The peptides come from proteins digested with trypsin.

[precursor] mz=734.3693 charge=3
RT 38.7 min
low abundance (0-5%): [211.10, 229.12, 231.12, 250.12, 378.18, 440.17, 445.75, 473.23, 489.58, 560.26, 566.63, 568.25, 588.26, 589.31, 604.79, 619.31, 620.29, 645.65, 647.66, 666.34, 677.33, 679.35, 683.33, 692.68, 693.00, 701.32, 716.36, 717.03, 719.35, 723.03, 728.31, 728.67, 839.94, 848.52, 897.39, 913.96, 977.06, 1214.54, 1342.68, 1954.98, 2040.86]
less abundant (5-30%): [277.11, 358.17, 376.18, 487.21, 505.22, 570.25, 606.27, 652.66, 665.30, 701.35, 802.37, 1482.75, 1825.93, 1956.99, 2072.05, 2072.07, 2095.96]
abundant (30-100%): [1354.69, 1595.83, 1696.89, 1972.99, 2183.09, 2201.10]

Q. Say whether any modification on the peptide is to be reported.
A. The answer is no.

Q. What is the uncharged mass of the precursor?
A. 2200.086 Da, found by subtracting 1.00728 from the m/z and multiplying the difference by 3.

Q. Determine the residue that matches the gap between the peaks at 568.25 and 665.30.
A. gap=97.05; residue=proline (P); residue mass=97.05

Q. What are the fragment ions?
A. y4 (568.25) | y5 +P (665.30) | y6 +H (802.37) | y11 (1354.69) | y12 +Q (1482.75) | y13 +L (1595.83) | y14 +T (1696.89) | y15 +E (1825.93) | y16 +F (1972.99) | y17 +V (2072.07) | b2 +EV (229.12) | b3 +F (376.18) | b4 +E (505.22) | b5 +T (606.27) | b6 +L (719.35) | y14-H2O(2+) (839.94) | y16-H2O (1954.98) | b2-H2O (211.10) | b3-H2O (358.17) | b4-H2O (487.21) | b5-H2O (588.26) | b6-H2O (701.35) | parent (2201.10)

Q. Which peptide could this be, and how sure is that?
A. EVFETLQPVVEKHPEYEK (99%)

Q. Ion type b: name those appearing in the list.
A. b2, b3, b4, b5 and b6.

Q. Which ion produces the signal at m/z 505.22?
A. m/z 505.22 is due to b4, that is, the first 4 residues (EVFE), charge 1+.

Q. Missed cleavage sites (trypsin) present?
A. The sequence shows 1: after K12.